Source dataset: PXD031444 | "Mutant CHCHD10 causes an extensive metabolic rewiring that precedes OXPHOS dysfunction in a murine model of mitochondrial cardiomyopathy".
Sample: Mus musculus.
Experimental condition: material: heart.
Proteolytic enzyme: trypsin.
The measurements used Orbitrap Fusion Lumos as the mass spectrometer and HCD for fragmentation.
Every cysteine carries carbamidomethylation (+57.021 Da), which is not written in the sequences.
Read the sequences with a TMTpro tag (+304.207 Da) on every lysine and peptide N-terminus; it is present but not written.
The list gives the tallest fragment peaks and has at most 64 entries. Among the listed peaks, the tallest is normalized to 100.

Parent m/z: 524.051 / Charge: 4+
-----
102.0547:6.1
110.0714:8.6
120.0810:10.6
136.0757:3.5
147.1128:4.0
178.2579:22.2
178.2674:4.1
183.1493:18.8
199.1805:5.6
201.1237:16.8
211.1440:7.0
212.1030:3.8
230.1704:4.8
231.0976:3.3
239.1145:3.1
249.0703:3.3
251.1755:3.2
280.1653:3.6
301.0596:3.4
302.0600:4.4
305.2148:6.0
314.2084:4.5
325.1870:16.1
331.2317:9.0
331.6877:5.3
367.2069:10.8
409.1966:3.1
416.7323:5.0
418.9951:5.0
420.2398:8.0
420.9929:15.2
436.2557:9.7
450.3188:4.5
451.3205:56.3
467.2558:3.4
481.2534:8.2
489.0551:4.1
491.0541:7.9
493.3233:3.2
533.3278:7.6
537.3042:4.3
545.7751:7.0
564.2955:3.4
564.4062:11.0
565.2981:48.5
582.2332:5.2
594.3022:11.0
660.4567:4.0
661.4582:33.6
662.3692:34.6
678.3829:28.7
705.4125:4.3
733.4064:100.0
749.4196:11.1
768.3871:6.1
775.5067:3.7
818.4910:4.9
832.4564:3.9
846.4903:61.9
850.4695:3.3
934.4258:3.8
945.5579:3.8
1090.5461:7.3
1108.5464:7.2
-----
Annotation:
- y1, 451.3205
- y2, 564.4062
- y3, 661.4582
- y3^2, 331.2317
- y4, 775.5067
- y6^2, 493.3233
- b1, 436.2557
- b2, 565.2981
- b3, 678.3829
- b4, 749.4196
- b5, 850.4695
- b7, 1108.5464
- b5-18, 832.4564
- b7-18, 1090.5461
- a2, 537.3042
- internal PLN, 325.1870
- immonium E, 102.0547
- cleaved tag, 305.2148
Rank 1: MEIATEEPLNPIK (99%)
Calculated monoisotopic mass: 2092.1735 Da | Protein's organism: Mus musculus | Measured neutral mass: 2092.175 Da | Order not shown by the fragments: P8-L9